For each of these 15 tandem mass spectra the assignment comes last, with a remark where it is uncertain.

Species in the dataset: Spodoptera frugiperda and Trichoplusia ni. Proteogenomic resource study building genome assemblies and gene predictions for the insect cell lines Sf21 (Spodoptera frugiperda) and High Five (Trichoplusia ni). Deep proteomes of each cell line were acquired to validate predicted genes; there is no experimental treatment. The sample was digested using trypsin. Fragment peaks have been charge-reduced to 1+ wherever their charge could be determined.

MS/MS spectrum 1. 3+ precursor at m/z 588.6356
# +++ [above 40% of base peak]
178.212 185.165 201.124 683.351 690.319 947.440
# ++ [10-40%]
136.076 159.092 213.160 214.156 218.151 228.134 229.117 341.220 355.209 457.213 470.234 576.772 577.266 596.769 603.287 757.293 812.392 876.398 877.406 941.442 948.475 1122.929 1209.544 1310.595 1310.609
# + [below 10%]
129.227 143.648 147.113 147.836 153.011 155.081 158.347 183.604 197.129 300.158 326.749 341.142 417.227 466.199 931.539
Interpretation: LVQITGPNEENVN[Deamidated]HAK
How sure: fairly confident, 95%
Precursor mass error: -0.0 ppm; Bonds covered: 12 of 15; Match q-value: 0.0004
Annotation:
m/z 147.113: y1
m/z 155.081: GP internal
m/z 185.165: a2
m/z 201.124: y2-17
m/z 213.160: b2
m/z 218.151: y2
m/z 228.134: VQ internal
m/z 341.220: b3
m/z 355.209: y3
m/z 470.234: y4
m/z 576.772: y10^2+
m/z 596.769: y11-17^2+
m/z 683.351: y6
m/z 812.392: y7
m/z 941.442: y8
m/z 1209.544: y11
m/z 1310.595: y12

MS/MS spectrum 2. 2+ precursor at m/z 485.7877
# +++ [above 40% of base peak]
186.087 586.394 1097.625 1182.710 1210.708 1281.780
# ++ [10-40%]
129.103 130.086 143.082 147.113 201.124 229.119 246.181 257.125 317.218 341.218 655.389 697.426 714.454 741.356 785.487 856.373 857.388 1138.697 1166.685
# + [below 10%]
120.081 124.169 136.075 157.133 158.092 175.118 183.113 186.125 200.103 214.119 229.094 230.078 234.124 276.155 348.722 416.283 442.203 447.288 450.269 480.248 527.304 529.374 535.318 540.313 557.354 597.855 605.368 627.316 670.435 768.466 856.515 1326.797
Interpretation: [Carbamyl]-AAAQGLVAVK
How sure: fairly confident, 85%
Precursor mass error: +0.1 ppm; Bonds covered: 9 of 9; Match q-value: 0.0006; Protein match: Elongation factor Ts, mitochondrial (LOC113493195, A0A7E5VEY4)
Annotation:
m/z 129.103: y1-18
m/z 130.086: y1-17
m/z 147.113: y1
m/z 158.092: a2
m/z 186.087: b2
m/z 246.181: y2
m/z 257.125: b3
m/z 317.218: y3
m/z 341.218: GLVA internal
m/z 416.283: y4
m/z 442.203: b5
m/z 529.374: y5
m/z 586.394: y6
m/z 697.426: y7-17
m/z 714.454: y7
m/z 768.466: y8-17
m/z 785.487: y8
m/z 856.515: y9

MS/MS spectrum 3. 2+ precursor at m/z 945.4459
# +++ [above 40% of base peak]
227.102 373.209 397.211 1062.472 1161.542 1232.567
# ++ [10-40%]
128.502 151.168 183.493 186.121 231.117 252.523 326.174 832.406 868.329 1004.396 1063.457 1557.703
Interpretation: VMTPEVAVDDTAGTEPEK with an M+1 precursor
How sure: fairly confident, 90%
Bonds covered: 4 of 17; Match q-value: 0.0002; Protein match: Zinc finger protein 431-like (LOC113509044, A0A7E5X4G6)
Annotation:
m/z 227.102: PE internal
m/z 231.117: b2
m/z 326.174: PEV internal
m/z 373.209: y3
m/z 397.211: PEVA internal
m/z 832.406: y8
m/z 1232.567: y12

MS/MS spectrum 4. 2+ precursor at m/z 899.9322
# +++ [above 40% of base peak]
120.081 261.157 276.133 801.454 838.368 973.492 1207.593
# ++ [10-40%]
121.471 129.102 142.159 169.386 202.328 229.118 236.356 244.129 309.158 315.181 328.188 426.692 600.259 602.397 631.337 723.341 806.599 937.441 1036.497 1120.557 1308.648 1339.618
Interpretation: SGFQATSFGN[Deamidated]AVQEINK
How sure: fairly confident, 90%
Precursor mass error: -1.9 ppm; Bonds covered: 7 of 16; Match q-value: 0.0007; Protein match: deoxyhypusine synthase (LOC113505198, A0A7E5WTU8)
Annotation:
m/z 120.081: immonium F
m/z 129.102: y1-18
m/z 244.129: y2-17
m/z 261.157: y2
m/z 276.133: FQ internal
m/z 631.337: y5
m/z 801.454: y7
m/z 973.492: y9
m/z 1120.557: y10
m/z 1207.593: y11
m/z 1308.648: y12

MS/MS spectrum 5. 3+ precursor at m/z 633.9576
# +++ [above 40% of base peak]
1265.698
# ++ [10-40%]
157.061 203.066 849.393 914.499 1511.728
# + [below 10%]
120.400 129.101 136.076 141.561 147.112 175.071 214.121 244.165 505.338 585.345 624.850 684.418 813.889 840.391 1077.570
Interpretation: SDANTDSMYTEVNRAPK with an M+1 precursor
How sure: confident, 98%
Bonds covered: 8 of 16; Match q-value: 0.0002; Protein match: Ribosome biogenesis protein BMS1 homolog (LOC113500257, A0A7E5W8F9)
Annotation:
m/z 129.101: y1-18
m/z 136.076: immonium Y
m/z 147.112: y1
m/z 175.071: a2
m/z 203.066: b2
m/z 244.165: y2
m/z 585.345: y5
m/z 684.418: y6
m/z 840.391: y15-17^2+
m/z 914.499: y8
m/z 1077.570: y9
m/z 1511.728: y13

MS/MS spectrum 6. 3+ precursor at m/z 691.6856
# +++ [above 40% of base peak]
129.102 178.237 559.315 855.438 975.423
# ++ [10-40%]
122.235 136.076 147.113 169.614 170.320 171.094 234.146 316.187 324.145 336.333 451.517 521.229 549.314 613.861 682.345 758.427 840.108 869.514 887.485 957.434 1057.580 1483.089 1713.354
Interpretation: KDITSEEGDPLEAKPLDSK with an M+1 precursor
How sure: fairly confident, 90%
Bonds covered: 6 of 18; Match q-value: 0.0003; Protein match: Cleavage and polyadenylation specificity factor subunit 1 (LOC113499249, A0A7E5W4M1)
Annotation:
m/z 129.102: y1-18
m/z 147.113: y1
m/z 234.146: y2
m/z 549.314: y10^2+
m/z 559.315: y5
m/z 758.427: y7
m/z 887.485: y8
m/z 957.434: b9-18
m/z 975.423: b9

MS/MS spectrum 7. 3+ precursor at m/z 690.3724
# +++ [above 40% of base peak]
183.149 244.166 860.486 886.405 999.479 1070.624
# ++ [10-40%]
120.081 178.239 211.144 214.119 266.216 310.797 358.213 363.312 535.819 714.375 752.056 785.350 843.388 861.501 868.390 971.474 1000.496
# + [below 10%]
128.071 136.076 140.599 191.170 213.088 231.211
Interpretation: [Carbamyl]-AVADGRGDTIPIFLQDIPK
How sure: doubtful, 35%
Annotation:
m/z 120.081: immonium F
m/z 183.149: IP-28 internal
m/z 211.144: IP internal
m/z 214.119: b2
m/z 244.166: y2
m/z 358.213: PIF internal
m/z 535.819: y9^2+
m/z 785.350: b8
m/z 860.486: y7
m/z 868.390: b9-18
m/z 886.405: b9
m/z 999.479: b10
m/z 1070.624: y9

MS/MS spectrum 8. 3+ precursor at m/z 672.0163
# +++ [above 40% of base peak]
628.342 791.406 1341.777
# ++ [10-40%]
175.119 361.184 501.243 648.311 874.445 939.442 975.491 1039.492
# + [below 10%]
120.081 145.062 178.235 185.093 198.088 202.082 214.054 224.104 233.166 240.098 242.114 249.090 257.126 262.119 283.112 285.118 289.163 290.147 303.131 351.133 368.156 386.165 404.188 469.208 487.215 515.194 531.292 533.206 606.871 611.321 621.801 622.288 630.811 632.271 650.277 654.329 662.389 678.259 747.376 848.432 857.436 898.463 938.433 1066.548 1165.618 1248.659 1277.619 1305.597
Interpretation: FIQQHPFPAVTVFPDNR with an M+1 precursor
How sure: confident, 99%
Bonds covered: 9 of 16; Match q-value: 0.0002
Annotation:
m/z 120.081: immonium F
m/z 175.119: y1
m/z 233.166: a2
m/z 289.163: y2
m/z 404.188: y3
m/z 501.243: y4
m/z 648.311: y5
m/z 747.376: y6
m/z 848.432: y7
m/z 898.463: b7
m/z 1066.548: b9
m/z 1165.618: b10
m/z 1248.659: b11-18

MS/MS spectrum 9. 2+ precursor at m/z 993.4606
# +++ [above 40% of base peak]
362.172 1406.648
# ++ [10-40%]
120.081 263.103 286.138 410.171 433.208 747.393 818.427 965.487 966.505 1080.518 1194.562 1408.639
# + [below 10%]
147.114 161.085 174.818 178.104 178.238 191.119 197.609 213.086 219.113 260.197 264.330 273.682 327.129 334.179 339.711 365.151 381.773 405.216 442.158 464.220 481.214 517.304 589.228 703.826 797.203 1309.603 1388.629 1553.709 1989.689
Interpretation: FDVAFPDNN[Deamidated]FATEEQLK
How sure: fairly confident, 95%
Competing matches: FDVAFPDN[Deamidated]NFATEEQLK (doubtful, 5%)
Precursor mass error: +0.6 ppm; Bonds covered: 13 of 16; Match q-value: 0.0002; Protein match: DnaJ homolog subfamily A member 2-like (LOC113501015, A0A7E5WAV9)
Annotation for the first candidate:
m/z 120.081: immonium F
m/z 147.114: y1
m/z 191.119: AF-28 internal
m/z 213.086: PD internal
m/z 219.113: AF internal
m/z 260.197: y2
m/z 263.103: b2
m/z 286.138: DVA internal
m/z 327.129: PDN internal
m/z 334.179: a3
m/z 362.172: b3
m/z 405.216: a4
m/z 433.208: b4
m/z 442.158: PDNN[Deamidated] internal
m/z 517.304: y4
m/z 589.228: PDNN[Deamidated]F internal
m/z 703.826: y12^2+
m/z 747.393: y6
m/z 818.427: y7
m/z 965.487: y8
m/z 1080.518: y9
m/z 1194.562: y10
m/z 1309.603: y11
m/z 1388.629: y12-18
m/z 1406.648: y12
m/z 1553.709: y13

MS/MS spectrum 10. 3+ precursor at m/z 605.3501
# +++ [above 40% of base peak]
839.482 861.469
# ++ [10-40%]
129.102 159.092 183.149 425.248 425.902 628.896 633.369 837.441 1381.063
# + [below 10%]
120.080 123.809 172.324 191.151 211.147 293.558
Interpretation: KEVYILDLPTMHILK with an M+1 precursor
How sure: tentative, 60%
Annotation:
m/z 129.102: y1-18
m/z 633.369: b5
m/z 839.482: y7
m/z 861.469: b7

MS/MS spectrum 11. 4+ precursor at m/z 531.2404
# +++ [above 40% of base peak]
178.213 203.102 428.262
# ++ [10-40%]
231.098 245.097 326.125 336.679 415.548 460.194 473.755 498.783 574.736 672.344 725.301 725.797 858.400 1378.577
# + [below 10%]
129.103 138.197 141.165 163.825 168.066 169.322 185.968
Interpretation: TEC[Carbamidomethyl]LNHHYAHDAPM[Oxidation]PVGR with an M+1 precursor
How sure: leaning, 80%
Competing matches: TEC[Carbamidomethyl]LNHHYAHDAP[Oxidation]MPVGR with an M+1 precursor (doubtful, 10%)
Protein match: Proteasome subunit alpha type (LOC113499985, A0A7E5W881)
Annotation for the first candidate:
m/z 203.102: a2
m/z 231.098: b2
m/z 245.097: PM[Oxidation] internal
m/z 336.679: y6^2+
m/z 428.262: y4
m/z 460.194: b11^3+
m/z 672.344: y6
m/z 725.301: b12^2+
m/z 725.797: b12^2+ isotope
m/z 858.400: y8
m/z 1378.577: b11

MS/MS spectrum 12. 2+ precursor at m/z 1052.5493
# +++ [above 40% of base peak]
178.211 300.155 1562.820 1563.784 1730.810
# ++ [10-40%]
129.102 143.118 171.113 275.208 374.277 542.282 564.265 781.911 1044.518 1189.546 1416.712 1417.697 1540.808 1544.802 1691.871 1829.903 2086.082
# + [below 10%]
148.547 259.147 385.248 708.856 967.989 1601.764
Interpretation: GLELEPGNEQLASGLAEVKK + a sodium ion in place of a proton (+21.982 Da) (site open)
How sure: tentative, 40%
Annotation:
m/z 129.102: y1-18
m/z 143.118: a2
m/z 171.113: b2
m/z 275.208: y2
m/z 300.155: b3
m/z 374.277: y3
m/z 542.282: b5
m/z 781.911: y15^2+
m/z 1544.802: y15-18
m/z 1562.820: y15
m/z 1601.764: b16
m/z 1691.871: y16
m/z 1730.810: b17
m/z 1829.903: b18

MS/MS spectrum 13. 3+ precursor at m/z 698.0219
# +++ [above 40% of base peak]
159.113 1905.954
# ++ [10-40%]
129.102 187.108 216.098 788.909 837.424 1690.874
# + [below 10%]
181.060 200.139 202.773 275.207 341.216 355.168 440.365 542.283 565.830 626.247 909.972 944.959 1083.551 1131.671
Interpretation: SVSQNTTEN[Deamidated]GRDIETIAKK
How sure: fairly confident, 85%
Precursor mass error: -0.2 ppm; Bonds covered: 6 of 18; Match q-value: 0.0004; Protein match: Uncharacterized protein LOC113494674 (LOC113494674, A0A7E5VKN5)
Annotation:
m/z 129.102: y1-18
m/z 159.113: a2
m/z 187.108: b2
m/z 200.139: AK internal
m/z 216.098: SQ internal
m/z 275.207: y2
m/z 565.830: y10^2+
m/z 788.909: y14^2+
m/z 837.424: y15-17^2+
m/z 909.972: y16^2+
m/z 944.959: y17-17^2+
m/z 1690.874: y15
m/z 1905.954: y17

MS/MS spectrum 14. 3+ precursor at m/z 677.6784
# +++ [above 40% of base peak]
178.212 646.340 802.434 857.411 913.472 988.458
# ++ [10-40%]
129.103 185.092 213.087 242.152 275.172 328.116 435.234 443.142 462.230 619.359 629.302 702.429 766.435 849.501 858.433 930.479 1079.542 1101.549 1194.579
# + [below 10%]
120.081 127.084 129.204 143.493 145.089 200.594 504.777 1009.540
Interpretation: KQN[Deamidated]AWVEMLQGVLEEQK
How sure: leaning, 80%
Competing matches: KQ[Deamidated]NAWVEMLQGVLEEQK (doubtful, 10%)
Protein match: Cell growth-regulating nucleolar protein (LOC113495297, A0A7E5VN62)
Annotation for the first candidate:
m/z 120.081: b2-18^2+
m/z 129.103: y1-18
m/z 242.152: LQ internal
m/z 275.172: y2
m/z 629.302: b5
m/z 646.340: y5
m/z 802.434: y7
m/z 857.411: b7
m/z 913.472: y8-17
m/z 930.479: y8
m/z 988.458: b8
m/z 1101.549: b9

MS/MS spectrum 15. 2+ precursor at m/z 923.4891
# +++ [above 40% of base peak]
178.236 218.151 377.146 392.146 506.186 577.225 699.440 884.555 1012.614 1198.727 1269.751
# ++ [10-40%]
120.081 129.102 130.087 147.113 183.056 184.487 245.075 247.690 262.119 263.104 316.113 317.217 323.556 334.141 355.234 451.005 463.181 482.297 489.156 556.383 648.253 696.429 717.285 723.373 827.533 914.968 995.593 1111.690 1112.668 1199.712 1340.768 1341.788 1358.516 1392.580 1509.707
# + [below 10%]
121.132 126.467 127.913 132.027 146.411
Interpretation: [Carbamyl]-AFDEAASVQGKPTAIVAK
How sure: fairly confident, 90%
Precursor mass error: +0.2 ppm; Bonds covered: 13 of 17; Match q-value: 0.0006; Protein match: transketolase (LOC113499721, A0A7E5W6G7)
Annotation:
m/z 120.081: immonium F
m/z 129.102: y1-18
m/z 130.087: y1-17
m/z 147.113: y1
m/z 218.151: y2
m/z 245.075: DE internal
m/z 262.119: b2
m/z 263.104: FD internal
m/z 316.113: DEA internal
m/z 317.217: y3
m/z 355.234: AIVA internal
m/z 377.146: b3
m/z 392.146: FDE internal
m/z 463.181: FDEA internal
m/z 482.297: PTAIV internal
m/z 506.186: b4
m/z 577.225: b5
m/z 648.253: b6
m/z 699.440: y7
m/z 717.285: b7-18
m/z 827.533: y8
m/z 884.555: y9
m/z 914.968: precursor-17^2+
m/z 995.593: y10-17
m/z 1012.614: y10
m/z 1111.690: y11
m/z 1198.727: y12
m/z 1269.751: y13
m/z 1340.768: y14